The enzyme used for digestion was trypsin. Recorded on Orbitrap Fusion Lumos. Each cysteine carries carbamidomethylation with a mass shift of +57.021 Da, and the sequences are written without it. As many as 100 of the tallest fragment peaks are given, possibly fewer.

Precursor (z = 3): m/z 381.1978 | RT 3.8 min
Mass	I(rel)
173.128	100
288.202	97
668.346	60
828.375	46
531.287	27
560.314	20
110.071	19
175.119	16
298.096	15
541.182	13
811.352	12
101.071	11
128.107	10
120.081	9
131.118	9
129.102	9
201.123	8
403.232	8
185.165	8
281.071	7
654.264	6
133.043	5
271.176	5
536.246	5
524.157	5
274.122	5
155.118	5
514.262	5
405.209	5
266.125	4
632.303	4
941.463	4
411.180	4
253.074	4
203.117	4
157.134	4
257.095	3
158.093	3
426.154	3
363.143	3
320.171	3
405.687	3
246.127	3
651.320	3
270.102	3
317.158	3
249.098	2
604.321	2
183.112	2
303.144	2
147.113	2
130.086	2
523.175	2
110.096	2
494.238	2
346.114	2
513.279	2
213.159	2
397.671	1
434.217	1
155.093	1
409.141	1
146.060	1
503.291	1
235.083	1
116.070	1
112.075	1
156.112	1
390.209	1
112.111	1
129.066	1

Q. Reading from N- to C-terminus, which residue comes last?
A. R, that is, arginine.

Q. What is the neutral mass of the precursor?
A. 1140.572 Da, the result of (m/z minus 1.00728) times 3.

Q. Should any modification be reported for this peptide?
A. Nope.

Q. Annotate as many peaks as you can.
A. y1 at 175.119 | y2 at 288.202 | y3 at 403.232 | y4 at 531.287 | y5 at 668.346 | y6 at 828.375 | y7 at 941.463 | b2 at 201.123 | y1-NH3 at 158.093 | y2-NH3 at 271.176 | y4-H2O at 513.279 | y4-NH3 at 514.262 | y5-NH3 at 651.320 | y6-NH3 at 811.352 | y6-H2O^2+ at 405.687 | b2-H2O at 183.112 | a2 at 173.128 | int VI-CO at 185.165 | int VI at 213.159 | int IC-CO at 246.127 | int HQ at 266.125 | int CH-CO at 270.102 | int IC at 274.122 | int CH at 298.096 | int ICH at 411.180 | int CHQ at 426.154 | int HQDI at 494.238 | int CHQD at 541.182 | Q immonium at 101.071 | H immonium at 110.071 | C(cam) immonium at 133.043

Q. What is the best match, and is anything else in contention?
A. TVICHQDIR (0.99)

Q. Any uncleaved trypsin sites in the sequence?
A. None were missed.

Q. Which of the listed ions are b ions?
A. b2.

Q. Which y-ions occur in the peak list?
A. y1, y2, y3, y4, y5, y6 and y7.

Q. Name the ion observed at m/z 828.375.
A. The signal at m/z 828.375 is annotated y6: the last 6 residues (CHQDIR), charge 1+.